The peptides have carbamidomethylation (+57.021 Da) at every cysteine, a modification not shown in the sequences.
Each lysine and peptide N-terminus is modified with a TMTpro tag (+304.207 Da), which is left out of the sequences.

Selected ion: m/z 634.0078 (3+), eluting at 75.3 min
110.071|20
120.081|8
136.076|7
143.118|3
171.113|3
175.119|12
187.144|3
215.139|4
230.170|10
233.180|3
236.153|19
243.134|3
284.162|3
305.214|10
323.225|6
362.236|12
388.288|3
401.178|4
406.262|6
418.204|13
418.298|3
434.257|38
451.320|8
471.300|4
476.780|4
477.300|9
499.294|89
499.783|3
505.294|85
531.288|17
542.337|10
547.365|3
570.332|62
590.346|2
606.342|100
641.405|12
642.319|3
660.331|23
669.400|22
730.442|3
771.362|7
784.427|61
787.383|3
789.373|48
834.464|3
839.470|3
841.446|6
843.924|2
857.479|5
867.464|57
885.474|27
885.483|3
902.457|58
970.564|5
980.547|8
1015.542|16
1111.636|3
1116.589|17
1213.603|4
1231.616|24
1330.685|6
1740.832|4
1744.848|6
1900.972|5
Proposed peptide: GHAVDTLLEELGGER
Est. probability: 0.99
Formula: C75[13C]7H135N21[15N]2O28 | Calculated mass: 1899.0022 Da | Mass error: -0.4 ppm | Share of listed intensity explained: 65% | Cleavages seen: 12 of 14 | Measured neutral mass: 1899.002 Da | Peptide ends: one end was not made by the enzyme
Annotation: 110.071 immonium H; 143.118 internal AV-CO; 171.113 internal AV; 175.119 y1; 187.144 internal TL-CO; 215.139 internal TL; 243.134 internal LE; 305.214 whole tag; 362.236 b1; 401.178 y4-NH3; 418.204 y4; 471.300 a2; 499.294 b2; 499.783 b7++; 531.288 y5; 542.337 a3; 570.332 b3; 641.405 a4; 642.319 y6-H2O; 660.331 y6; 669.400 b4; 771.362 y7-H2O; 784.427 b5; 789.373 y7; 857.479 a6; 867.464 b6-H2O; 885.474 b6; 902.457 y8; 980.547 b7-H2O; 1015.542 y9; 1111.636 b8; 1116.589 y10; 1213.603 y11-H2O; 1231.616 y11; 1330.685 y12

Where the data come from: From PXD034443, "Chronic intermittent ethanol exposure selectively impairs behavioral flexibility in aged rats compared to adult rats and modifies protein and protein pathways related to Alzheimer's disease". The biological source of the sample is Rattus norvegicus. The protein sample was treated with trypsin for digestion. The instrument was Q Exactive HF.